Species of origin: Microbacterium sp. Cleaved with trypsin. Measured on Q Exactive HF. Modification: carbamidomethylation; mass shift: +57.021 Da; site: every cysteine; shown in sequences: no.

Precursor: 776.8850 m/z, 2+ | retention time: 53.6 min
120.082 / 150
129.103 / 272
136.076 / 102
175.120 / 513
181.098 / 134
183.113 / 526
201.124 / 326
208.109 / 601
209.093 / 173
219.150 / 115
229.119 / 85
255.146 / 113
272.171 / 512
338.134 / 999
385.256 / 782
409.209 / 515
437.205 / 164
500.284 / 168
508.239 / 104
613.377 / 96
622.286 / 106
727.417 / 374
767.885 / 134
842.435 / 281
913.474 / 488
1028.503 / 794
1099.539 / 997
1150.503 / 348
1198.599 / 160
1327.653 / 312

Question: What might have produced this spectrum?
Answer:
* QPEVADADNLDLPR (99%)

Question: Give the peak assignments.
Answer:
mz,ion
175.12,y1
201.12,int(EV-CO)
208.11,b2-H2O
209.09,b2-NH3
229.12,int(EV)
255.15,y2-NH3
272.17,y2
338.13,b3-NH3
385.26,y3
437.21,b4-NH3
500.28,y4
508.24,b5-NH3
622.29,b6-H2O
727.42,y6
767.89,parent-H2O++
842.44,y7
913.47,y8
1028.50,y9
1099.54,y10
1150.50,b11-H2O
1198.60,y11
1327.65,y12

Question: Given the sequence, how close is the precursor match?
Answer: From the calculated m/z, 776.8837, an error of +1.6 ppm follows.

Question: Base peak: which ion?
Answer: The peak at m/z 338.134 is b3-NH3: the first 3 residues (QPE), charge 1+ after loss of ammonia.

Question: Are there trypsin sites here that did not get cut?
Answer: No missed sites.

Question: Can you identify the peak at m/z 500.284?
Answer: m/z 500.284 represents y4, namely the last 4 residues (DLPR), charge 1+.